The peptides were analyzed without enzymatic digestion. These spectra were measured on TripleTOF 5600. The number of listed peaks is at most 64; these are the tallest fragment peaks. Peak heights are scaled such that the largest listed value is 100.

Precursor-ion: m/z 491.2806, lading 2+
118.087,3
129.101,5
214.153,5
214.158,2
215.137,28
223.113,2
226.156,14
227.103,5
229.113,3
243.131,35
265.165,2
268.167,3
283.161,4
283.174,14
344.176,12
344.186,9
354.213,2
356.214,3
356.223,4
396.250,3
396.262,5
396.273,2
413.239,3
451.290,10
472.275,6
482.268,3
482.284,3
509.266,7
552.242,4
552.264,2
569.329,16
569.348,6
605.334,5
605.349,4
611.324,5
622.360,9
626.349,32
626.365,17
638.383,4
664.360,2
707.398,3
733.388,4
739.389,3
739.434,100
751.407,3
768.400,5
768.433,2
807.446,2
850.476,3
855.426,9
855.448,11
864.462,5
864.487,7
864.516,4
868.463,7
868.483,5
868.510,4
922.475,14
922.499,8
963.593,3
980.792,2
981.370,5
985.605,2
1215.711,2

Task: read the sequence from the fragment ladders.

In neutral form, the 2+ precursor at m/z 491.2806 has a mass of 980.547 Da.

y series read C-terminus first; origin at water plus a proton (19.018):
y1 118.087: +99.069 = V
y3 344.186: +226.099 = possibly E + P
y4 472.275: +128.089 = K
y5 569.329: +97.054 = P
y6 626.349: +57.020 = G
y7 739.434: +113.085 = L/I
y8 868.483: +129.049 = E
From the final y ion to the full peptide (MH+): 113.07 = L/I

Take a proton (1.007) as the start and read the b series from the N-terminus:
b2 243.131: +242.124 = possibly E + L/I, or K + N
b3 356.214: +113.083 = L/I
b4 413.239: +57.025 = G
b6 638.383: +225.144 = possibly K + P
b8 864.487: +226.104 = possibly E + P
From: last b ion; to: whole peptide (MH+ - H2O); difference: 99.06 = V

These steps get as far as LELGPK[226.104]V, leaving the gaps open. Any L could be I.

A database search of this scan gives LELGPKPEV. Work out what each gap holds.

The gap of 226.104 is PE, calculated 226.095.
Calculated mass 980.554 Da; observed 980.547 Da.

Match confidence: 0.90
Peak annotations: 118.087 = y1; 344.186 = y3; 472.275 = y4; 569.329 = y5; 626.349 = y6; 739.434 = y7; 868.483 = y8; 243.131 = b2; 356.214 = b3; 413.239 = b4; 638.383 = b6; 864.487 = b8; 850.476 = y8-H2O; 215.137 = a2; 482.284 = precursor-H2O++; 226.156 = int(PK); 227.103 = int(PE); 268.167 = int(LGP); 283.174 = int(GPK); 396.262 = int(LGPK)